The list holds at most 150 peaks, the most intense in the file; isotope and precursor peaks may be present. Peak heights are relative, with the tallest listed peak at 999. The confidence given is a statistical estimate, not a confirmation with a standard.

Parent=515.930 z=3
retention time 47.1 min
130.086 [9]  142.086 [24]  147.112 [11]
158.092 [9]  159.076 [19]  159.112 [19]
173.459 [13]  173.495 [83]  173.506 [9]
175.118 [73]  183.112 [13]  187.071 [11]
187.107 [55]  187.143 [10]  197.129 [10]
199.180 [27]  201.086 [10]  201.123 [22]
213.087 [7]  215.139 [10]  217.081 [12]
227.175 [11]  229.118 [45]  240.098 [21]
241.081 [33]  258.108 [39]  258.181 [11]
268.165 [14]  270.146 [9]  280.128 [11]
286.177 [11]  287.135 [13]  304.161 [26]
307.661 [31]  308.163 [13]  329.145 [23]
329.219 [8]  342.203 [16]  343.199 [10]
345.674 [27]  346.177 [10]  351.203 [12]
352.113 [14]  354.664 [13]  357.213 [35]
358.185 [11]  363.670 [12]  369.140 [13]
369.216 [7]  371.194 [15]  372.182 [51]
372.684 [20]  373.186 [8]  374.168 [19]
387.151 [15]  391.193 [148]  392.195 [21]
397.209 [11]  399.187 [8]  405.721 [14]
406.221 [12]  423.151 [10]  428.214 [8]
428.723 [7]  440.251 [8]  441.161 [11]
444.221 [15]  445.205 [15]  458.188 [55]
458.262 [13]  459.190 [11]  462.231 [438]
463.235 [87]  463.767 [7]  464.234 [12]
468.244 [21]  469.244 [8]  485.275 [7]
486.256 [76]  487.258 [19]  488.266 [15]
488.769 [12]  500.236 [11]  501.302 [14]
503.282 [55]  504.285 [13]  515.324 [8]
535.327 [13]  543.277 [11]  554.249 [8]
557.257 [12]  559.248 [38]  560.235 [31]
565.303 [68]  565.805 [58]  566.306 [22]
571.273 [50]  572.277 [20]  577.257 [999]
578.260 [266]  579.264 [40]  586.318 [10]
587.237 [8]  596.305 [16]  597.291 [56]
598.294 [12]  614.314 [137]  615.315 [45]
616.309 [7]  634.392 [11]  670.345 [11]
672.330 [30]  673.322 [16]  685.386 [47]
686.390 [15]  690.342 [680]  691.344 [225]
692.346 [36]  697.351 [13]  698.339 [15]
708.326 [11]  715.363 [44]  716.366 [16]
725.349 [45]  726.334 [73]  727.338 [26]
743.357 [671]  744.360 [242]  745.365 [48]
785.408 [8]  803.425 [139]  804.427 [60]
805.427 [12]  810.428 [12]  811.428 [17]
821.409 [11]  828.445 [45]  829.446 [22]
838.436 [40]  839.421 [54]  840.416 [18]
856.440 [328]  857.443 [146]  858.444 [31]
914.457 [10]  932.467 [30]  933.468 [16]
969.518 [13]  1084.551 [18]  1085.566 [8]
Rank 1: K(+58.01)VAEQELLDASER
ID confidence: moderate, 75%
Other contenders: none
Neutral mass: 1544.768 Da
Assigned peaks: y1 +R at 175.118 | y2 +E at 304.161 | y3 +S at 391.193 | y4 +A at 462.231 | y5 +D at 577.257 | y6 +L at 690.342 | y6^2 at 345.674 | y7 +L at 803.425 | y8 +E at 932.467 | b2 +K(+58.01)V at 286.177 | b3 +A at 357.213 | b4 +E at 486.256 | b5 +Q at 614.314 | b5^2 at 307.661 | b6 +E at 743.357 | b6^2 at 372.182 | b7 +L at 856.440 | b7^2 at 428.723 | b8 +L at 969.518 | b9 +D at 1084.551 | y1-17 at 158.092 | y2-17 at 287.135 | y3-17 at 374.168 | y4-18 at 444.221 | y4-17 at 445.205 | y5-18 at 559.248 | y5-17 at 560.235 | y5-18^2 at 280.128 | y6-18 at 672.330 | y7-18 at 785.408 | y8-18 at 914.457 | b2-18 at 268.165 | b4-18 at 468.244 | b5-18 at 596.305 | b5-17 at 597.291 | b6-18 at 725.349 | b6-17 at 726.334 | b6-17^2 at 363.670 | b7-18 at 838.436 | b7-17 at 839.421 | a1 at 159.112 | a2 at 258.181 | a3 at 329.219 | a4 at 458.262 | a5 at 586.318 | a6 at 715.363 | a7 at 828.445 | AS internal at 159.076 | DA internal at 187.071 | LL-28 internal at 199.180 | AE internal at 201.086 | LD-28 internal at 201.123 | SE internal at 217.081 | LL internal at 227.175 | LD internal at 229.118 | EQ-18 internal at 240.098 | EQ internal at 258.108 | AEQ internal at 329.145 | LLD internal at 342.203 | EQE-18 internal at 369.140 | QEL internal at 371.194 | EQE internal at 387.151 | VAEQ internal at 428.214 | AEQE internal at 458.188 | EQEL internal at 500.236 | b5^2 isotope at 308.163 | y6^2 isotope at 346.177 | b6^2 isotope at 372.684 | b6^2 2nd isotope at 373.186 | y3 isotope at 392.195 | AEQE internal isotope at 459.190 | y4 isotope at 463.235 | y4 2nd isotope at 464.234 | b4-18 isotope at 469.244 | b4 isotope at 487.258 | y5 isotope at 578.260 | y5 2nd isotope at 579.264 | b5-17 isotope at 598.294 | b5 isotope at 615.315 | y6 isotope at 691.344 | y6 2nd isotope at 692.346 | a6 isotope at 716.366 | b6-17 isotope at 727.338 | b6 isotope at 744.360 | b6 2nd isotope at 745.365 | y7 isotope at 804.427 | y7 2nd isotope at 805.427 | a7 isotope at 829.446 | b7 isotope at 857.443 | b7 2nd isotope at 858.444 | y8 isotope at 933.468

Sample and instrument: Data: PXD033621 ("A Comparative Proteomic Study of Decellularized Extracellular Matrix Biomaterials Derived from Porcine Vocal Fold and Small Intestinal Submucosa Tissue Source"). The sample comes from Sus scrofa. Sample conditions: material: vocal fold; treatment: native (not decellularized). The peptides come from proteins digested with trypsin. Measurements were performed with Orbitrap Fusion as the instrument.